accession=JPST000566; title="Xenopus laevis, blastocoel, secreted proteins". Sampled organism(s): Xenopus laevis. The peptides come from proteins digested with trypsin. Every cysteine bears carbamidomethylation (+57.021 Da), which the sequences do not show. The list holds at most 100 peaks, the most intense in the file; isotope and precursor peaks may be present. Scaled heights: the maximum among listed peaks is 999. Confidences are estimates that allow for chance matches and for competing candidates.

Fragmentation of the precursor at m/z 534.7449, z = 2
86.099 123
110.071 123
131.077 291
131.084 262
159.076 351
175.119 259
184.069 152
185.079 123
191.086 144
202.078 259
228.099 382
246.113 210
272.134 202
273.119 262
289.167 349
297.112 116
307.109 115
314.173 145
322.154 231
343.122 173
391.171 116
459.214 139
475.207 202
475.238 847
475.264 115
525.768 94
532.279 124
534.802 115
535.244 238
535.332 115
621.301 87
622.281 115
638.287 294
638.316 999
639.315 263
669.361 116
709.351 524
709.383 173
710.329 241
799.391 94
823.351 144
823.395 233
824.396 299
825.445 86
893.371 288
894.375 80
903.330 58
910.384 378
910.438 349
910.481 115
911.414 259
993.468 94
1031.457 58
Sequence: SASNAYWNR [90%]
Modifications: none
Molecular formula: C46H65N15O15
Theoretical neutral mass: 1067.4785 Da
Explained intensity: 55%
Bond coverage: 7 of 8
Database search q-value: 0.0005
Precursor neutral mass: 1067.475 Da
Residues the ladder does not order: S1-A2
Matched peaks: 175.119 -> y1, 289.167 -> y2, 475.238 -> y3, 638.316 -> y4, 709.351 -> y5, 823.395 -> y6, 910.438 -> y7, 159.076 -> b2, 246.113 -> b3, 272.134 -> y2-NH3, 621.301 -> y4-NH3, 893.371 -> y7-NH3, 228.099 -> b3-H2O, 343.122 -> b4-NH3, 131.084 -> a2, 525.768 -> prec-H2O²⁺, 273.119 -> internal ASN, 535.244 -> internal NAYW, 639.315 -> y4+i, 894.375 -> y7-NH3+i